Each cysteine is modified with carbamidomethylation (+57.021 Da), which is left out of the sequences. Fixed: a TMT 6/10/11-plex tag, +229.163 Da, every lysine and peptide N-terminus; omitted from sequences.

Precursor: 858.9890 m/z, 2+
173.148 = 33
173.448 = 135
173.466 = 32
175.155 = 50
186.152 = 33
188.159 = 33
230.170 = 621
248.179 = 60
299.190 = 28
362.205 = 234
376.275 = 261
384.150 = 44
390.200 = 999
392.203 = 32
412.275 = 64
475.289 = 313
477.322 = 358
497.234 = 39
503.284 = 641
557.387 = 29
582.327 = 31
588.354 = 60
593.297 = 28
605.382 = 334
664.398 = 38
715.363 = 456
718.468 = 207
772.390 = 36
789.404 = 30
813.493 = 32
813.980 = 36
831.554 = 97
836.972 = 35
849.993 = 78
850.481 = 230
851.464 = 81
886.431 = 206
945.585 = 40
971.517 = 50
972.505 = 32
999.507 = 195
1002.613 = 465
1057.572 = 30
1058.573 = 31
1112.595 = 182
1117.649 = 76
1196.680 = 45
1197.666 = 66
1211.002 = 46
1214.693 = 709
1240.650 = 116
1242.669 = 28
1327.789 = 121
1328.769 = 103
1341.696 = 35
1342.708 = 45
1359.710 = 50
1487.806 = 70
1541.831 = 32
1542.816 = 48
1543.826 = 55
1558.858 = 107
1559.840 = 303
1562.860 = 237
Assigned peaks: whole tag at 230.170 | a1 at 362.205 | y1 at 376.275 | int PDGN at 384.150 | b1 at 390.200 | a2 at 475.289 | y2 at 477.322 | int PDGNL at 497.234 | b2 at 503.284 | b3-H2O at 582.327 | y3-NH3 at 588.354 | y3 at 605.382 | y10^2 at 664.398 | b4 at 715.363 | y4 at 718.468 | b5 at 772.390 | y5 at 831.554 | precursor-H2O^2 at 849.993 | precursor-NH3^2 at 850.481 | b6 at 886.431 | y6 at 945.585 | a7 at 971.517 | b7 at 999.507 | y7 at 1002.613 | b8 at 1112.595 | y8 at 1117.649 | y9-H2O at 1196.680 | y9-NH3 at 1197.666 | y9 at 1214.693 | b9 at 1240.650 | y10 at 1327.789 | b10 at 1341.696 | b10+i at 1342.708
Hits:
#1 CLPDGNLLQTK - 0.99
Mods: only the fixed ones
Precursor error: -0.7 ppm
Explained intensity: 79%
Bonds covered: 10 of 10
Protein match: Probable NADH dehydrogenase [ubiquinone] 1 alpha subcomplex subunit 12 (At3g03100, Q9M9M9)
Observed mass: 1715.963 Da

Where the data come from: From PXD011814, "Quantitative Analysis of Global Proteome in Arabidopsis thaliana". The sample material stems from Arabidopsis thaliana. Conditions of this sample: material: seedling. Proteolysis: trypsin. MS/MS on Q Exactive, fragmentation by HCD.